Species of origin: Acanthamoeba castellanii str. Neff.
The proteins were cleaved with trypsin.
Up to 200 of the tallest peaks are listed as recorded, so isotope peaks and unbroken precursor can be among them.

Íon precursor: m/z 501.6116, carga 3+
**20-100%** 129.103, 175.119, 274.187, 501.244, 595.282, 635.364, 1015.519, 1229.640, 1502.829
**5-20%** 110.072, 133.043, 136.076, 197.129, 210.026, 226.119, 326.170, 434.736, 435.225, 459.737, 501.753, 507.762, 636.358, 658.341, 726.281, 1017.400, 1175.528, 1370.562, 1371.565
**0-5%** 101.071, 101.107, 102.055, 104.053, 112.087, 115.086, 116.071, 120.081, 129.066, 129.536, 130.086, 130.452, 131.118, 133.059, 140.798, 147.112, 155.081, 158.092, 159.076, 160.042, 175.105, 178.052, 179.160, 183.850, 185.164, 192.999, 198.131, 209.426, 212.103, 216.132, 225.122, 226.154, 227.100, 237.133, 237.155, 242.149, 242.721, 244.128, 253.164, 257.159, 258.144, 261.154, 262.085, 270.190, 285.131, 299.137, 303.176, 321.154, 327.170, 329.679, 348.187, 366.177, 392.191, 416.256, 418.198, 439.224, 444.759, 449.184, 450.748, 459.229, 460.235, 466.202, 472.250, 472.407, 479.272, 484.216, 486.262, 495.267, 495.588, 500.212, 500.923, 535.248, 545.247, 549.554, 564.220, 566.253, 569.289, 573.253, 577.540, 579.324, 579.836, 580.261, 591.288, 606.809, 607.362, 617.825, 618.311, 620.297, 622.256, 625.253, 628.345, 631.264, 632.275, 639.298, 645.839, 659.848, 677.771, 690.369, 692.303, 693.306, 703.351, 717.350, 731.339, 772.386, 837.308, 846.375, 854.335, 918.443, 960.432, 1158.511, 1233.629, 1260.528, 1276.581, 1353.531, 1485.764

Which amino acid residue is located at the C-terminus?
Arginine (R).

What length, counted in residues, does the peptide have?
Its length is 12 residues.

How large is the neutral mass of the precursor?
Result 1501.813 Da; calc: (m/z − 1.00728) × 3.

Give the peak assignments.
[(1229.640, "b10"), (274.187, "y2"), (1502.829, "precursor"), (175.119, "y1"), (595.282, "int(PREPD)"), (635.364, "b5"), (434.736, "y7++"), (110.072, "immonium H"), (326.170, "int(VEP)"), (1233.629, "y10"), (253.164, "b2-NH3"), (102.055, "immonium E"), (257.159, "y2-NH3"), (444.759, "b7++"), (486.262, "y4"), (158.092, "y1-NH3"), (270.190, "b2"), (606.809, "b10-NH3++"), (112.087, "immonium R-NH3"), (366.177, "int(HVE)")]

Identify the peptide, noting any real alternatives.
LRHVEPREPDVR (confidence 95%)